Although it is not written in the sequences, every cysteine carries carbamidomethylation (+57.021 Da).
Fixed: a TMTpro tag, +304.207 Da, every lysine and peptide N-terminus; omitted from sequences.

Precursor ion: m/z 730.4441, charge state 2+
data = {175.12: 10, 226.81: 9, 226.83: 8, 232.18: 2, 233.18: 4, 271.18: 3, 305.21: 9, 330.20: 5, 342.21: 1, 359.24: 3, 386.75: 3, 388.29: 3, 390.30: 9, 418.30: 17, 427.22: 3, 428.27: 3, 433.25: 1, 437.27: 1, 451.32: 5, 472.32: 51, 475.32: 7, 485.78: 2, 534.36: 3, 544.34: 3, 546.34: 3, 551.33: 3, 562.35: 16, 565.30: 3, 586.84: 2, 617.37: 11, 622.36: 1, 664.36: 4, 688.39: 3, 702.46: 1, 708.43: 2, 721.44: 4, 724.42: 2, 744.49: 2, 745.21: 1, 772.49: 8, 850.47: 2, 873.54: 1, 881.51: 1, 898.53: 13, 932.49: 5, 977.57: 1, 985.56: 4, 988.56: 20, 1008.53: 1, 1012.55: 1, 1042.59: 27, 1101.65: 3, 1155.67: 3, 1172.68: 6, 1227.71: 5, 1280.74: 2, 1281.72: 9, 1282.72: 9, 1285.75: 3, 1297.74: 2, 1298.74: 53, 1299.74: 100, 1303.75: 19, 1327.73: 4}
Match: IGSPITDLALR 0.99
Calculated monoisotopic mass: 1458.8731 Da; Intensity explained: 43%; Cleavages seen: 9 of 10; Neutral mass: 1458.874 Da
Annotated peaks:
175.12 → y1
271.18 → y2-NH3
305.21 → cleaved tag
342.21 → y3-NH3
359.24 → y3
390.30 → a1
418.30 → b1
427.22 → PITD internal
472.32 → y4
475.32 → b2
534.36 → a3
544.34 → b3-H2O
562.35 → b3
688.39 → y6
721.44 → prec-H2O 2+
744.49 → a5
772.49 → b5
873.54 → b6
881.51 → y8-NH3
898.53 → y8
985.56 → y9
988.56 → b7
1042.59 → y10
1101.65 → b8
1172.68 → b9

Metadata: Digestion: trypsin. The instrument was Orbitrap Fusion Lumos.